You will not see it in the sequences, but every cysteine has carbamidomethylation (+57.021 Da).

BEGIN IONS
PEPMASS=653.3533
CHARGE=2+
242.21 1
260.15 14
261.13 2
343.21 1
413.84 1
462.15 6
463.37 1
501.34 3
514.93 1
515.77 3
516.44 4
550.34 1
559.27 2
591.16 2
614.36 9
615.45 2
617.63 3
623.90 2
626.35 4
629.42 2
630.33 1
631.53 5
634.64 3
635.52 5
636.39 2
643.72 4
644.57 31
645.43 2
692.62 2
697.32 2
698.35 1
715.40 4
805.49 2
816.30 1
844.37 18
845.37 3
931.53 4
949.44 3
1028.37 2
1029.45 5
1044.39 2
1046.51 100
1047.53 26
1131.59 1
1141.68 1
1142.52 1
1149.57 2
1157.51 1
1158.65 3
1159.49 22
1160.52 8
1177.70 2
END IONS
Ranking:
* RSVGTLTESDLK, probability 99%
PTMs: none
Chemical formula: C54H96N16O21
Precursor error: -1.2 ppm
Share of listed intensity explained: 77%
Backbone bonds with an ion: 8 of 11
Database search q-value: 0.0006
Measured neutral mass: 1304.692 Da
Stretches of unproven order: S2-T5
Fragment ions:
y2 260.15
y4 462.15
b5 501.34
b6 614.36
b6 13C 615.45
p-H2O^2 644.57
b7 715.40
b8 844.37
b8 13C 845.37
b9 931.53
b10-NH3 1029.45
b10 1046.51
b10 13C 1047.53
y11 1149.57
b11 1159.49
b11 13C 1160.52

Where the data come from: Sample origin: Oryza sativa. The sample: material: undifferentiated cultured cells; extract: tryptic digest; fraction: IEF fraction 4. Enzyme used for proteolysis: trypsin. The spectra were recorded on LTQ Orbitrap. Expect fragment mass errors of up to 0.5 m/z.